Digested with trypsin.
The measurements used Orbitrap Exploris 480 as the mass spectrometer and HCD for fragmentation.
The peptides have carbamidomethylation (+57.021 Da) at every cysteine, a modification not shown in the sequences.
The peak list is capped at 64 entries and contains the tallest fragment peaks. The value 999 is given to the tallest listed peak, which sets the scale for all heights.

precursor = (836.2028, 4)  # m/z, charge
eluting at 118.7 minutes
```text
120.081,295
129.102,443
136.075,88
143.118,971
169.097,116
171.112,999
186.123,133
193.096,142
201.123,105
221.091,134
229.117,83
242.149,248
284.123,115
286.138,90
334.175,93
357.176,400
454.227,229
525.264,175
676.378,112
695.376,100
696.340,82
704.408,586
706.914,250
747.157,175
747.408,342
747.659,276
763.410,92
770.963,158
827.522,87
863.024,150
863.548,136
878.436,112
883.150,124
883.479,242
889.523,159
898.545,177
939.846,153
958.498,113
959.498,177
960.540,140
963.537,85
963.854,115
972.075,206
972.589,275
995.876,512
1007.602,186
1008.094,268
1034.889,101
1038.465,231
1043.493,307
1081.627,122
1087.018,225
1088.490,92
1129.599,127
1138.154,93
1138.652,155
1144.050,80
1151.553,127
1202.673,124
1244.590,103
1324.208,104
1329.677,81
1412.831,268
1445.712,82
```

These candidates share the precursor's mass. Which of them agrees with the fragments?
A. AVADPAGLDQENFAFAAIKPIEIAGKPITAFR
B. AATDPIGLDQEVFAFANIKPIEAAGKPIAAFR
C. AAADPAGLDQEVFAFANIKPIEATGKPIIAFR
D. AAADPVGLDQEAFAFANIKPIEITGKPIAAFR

Which one? A, AVADPAGLDQENFAFAAIKPIEIAGKPITAFR. Matched ions (b and y): 22 for A, 0 for B, 5 for C and 11 for D.

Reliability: firm, 99%
Peak identities:
ion	m/z
imm(F)	120.081
a2	143.118
int(PA)	169.097
b2	171.112
int(GK)	186.123
int(LD)	229.117
b3	242.149
int(ADP)	284.123
int(VAD)	286.138
b4	357.176
b5	454.227
b6	525.264
b8	695.376
y6	704.408
y13^2	706.914
y14^2	770.963
y16^2	863.024
y24^3	883.150
y24^3 M+1	883.479
y8	889.523
y17^2	898.545
y26^3	939.846
y27^3	963.537
y18^2	972.075
y28^3	995.876
y19^2	1007.602
y21^2	1138.154
y21^2 M+1	1138.652
y11	1202.673
y24^2	1324.208
y13	1412.831
Probably co-isolated: ISGDGGQTFGPVQILCDSPGTFVR [z=3] - b2 201.123, y6 676.378, y7 763.410, y8 878.436, y9 1038.465, y10 1151.553, b13 1244.590